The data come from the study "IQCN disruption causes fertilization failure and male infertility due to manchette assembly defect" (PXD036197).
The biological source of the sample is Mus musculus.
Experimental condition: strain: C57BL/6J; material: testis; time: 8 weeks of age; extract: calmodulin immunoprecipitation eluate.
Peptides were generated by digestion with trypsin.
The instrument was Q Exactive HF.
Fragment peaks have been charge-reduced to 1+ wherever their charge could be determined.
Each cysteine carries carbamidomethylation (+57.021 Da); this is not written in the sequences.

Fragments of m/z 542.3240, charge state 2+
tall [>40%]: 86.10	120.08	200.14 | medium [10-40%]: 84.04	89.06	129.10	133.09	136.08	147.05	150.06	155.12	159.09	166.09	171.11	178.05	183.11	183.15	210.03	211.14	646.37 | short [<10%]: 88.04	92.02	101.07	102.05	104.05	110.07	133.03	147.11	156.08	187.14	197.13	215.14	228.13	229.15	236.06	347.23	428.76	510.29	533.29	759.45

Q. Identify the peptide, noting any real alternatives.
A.
1) VQPLLISADK: 98%

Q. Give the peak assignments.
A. 147.11 y1 | 533.29 y5 | 646.37 y6 | 759.45 y7 | 428.76 y8^2+ | 228.13 b2 | 129.10 y1-H2O | 200.14 a2 | 84.04 immonium Q-NH3 | 86.10 immonium L/I | 88.04 immonium D | 101.07 immonium Q